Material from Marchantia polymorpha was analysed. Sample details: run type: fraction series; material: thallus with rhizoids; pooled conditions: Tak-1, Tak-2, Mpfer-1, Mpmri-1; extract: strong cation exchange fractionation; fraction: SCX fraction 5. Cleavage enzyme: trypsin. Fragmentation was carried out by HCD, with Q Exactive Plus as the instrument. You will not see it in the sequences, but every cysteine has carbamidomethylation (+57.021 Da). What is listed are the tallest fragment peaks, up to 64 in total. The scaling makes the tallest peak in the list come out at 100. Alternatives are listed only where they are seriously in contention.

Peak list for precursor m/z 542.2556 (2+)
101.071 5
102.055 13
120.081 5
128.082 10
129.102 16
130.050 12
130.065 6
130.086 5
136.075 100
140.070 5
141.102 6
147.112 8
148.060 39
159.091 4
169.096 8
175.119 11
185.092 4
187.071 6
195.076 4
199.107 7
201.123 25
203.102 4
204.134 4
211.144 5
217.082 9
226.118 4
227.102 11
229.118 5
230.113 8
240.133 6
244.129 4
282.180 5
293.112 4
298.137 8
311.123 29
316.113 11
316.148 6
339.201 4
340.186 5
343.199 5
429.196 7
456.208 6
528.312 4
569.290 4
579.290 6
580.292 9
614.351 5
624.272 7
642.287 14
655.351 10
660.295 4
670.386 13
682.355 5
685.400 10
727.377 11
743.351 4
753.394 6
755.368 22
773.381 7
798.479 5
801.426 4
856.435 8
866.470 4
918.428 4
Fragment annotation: 136.075: imm Y, 148.060: y1, 311.123: y2, 755.368: b6-H2O, 642.287: b5-H2O, 102.055: a1, 130.050: y1-H2O, 217.082: TD internal, 773.381: b6, 456.208: b4-H2O, 244.129: DK internal, 159.091: imm W, 918.428: b7-H2O, 203.102: a2, 660.295: b5, 293.112: y2-H2O
Candidates, best first:
1. ETDKWLYE (90%)
Modified residues: none | Elemental formula: C50H70N10O17 | Mass error: +4.2 ppm | Backbone bonds with an ion: 3 of 7 | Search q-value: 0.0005 | Measured neutral mass: 1082.497 Da